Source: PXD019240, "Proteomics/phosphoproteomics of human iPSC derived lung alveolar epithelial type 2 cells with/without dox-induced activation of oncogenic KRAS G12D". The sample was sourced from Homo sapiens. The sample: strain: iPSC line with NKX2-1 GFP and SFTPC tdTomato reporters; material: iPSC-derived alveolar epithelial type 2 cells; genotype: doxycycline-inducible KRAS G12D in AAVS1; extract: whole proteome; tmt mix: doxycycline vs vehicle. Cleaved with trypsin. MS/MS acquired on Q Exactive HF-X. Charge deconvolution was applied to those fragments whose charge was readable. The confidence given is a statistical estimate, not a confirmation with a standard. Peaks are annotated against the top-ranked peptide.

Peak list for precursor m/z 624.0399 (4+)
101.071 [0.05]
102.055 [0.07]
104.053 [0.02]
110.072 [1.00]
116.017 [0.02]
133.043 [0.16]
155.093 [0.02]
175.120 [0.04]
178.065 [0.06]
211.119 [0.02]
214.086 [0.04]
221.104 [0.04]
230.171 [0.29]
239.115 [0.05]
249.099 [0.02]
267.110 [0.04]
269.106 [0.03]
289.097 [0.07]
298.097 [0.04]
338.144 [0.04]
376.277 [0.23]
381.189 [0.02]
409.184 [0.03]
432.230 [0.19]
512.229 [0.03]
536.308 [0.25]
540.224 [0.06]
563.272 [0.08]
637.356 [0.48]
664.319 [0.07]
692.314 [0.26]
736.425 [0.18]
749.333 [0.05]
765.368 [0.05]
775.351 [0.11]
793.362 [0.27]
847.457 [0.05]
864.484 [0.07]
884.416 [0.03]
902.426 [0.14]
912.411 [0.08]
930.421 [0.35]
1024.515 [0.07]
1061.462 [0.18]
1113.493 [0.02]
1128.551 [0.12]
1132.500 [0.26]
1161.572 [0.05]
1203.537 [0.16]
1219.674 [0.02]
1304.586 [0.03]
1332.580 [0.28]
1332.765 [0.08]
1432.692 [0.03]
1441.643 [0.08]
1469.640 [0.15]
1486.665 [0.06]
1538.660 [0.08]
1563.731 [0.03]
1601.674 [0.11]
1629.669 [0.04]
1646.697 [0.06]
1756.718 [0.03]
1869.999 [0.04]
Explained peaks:
m/z 376.277: y1 +K(tmt)
m/z 536.308: y2 +C(cam)
m/z 637.356: y3 +T
m/z 736.425: y4 +V
m/z 864.484: y5 +Q
m/z 1024.515: y6 +C(cam)
m/z 1161.572: y7 +H
m/z 1432.692: y10 +AAE
m/z 1563.731: y11 +M
m/z 432.230: b2 +(tmt)-SD
m/z 563.272: b3 +M
m/z 692.314: b4 +E
m/z 793.362: b5 +T
m/z 930.421: b6 +H
m/z 1061.462: b7 +M
m/z 1132.500: b8 +A
m/z 1203.537: b9 +A
m/z 1332.580: b10 +E
m/z 1469.640: b11 +H
m/z 1629.669: b12 +C(cam)
m/z 847.457: y5-NH3
m/z 775.351: b5-H2O
m/z 912.411: b6-H2O
m/z 664.319: a4
m/z 765.368: a5
m/z 902.426: a6
m/z 1304.586: a10
m/z 1441.643: a11
m/z 1601.674: a12
m/z 211.119: internal TH-CO
m/z 221.104: internal TH-H2O
m/z 239.115: internal TH
m/z 249.099: internal EH-H2O
m/z 267.110: internal EH
m/z 269.106: internal HM
m/z 289.097: internal C(cam)Q
m/z 298.097: internal HC(cam)
m/z 338.144: internal AEH
m/z 409.184: internal AAEH
m/z 101.071: immonium Q
m/z 102.055: immonium E
m/z 104.053: immonium M
m/z 110.072: immonium H
m/z 133.043: immonium C(cam)
m/z 230.171: cleaved tag
Proposed peptides:
* (tmt)-SDMETHMAAEHC(cam)QVTC(cam)K(tmt), 0.99
Formula: C95[13C]8H167N27[15N]2O34S4
Mass error: -0.7 ppm
Cleavages seen: 15 of 16
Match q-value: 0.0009
Observed mass: 2492.130 Da
Order not shown by the fragments: S1-D2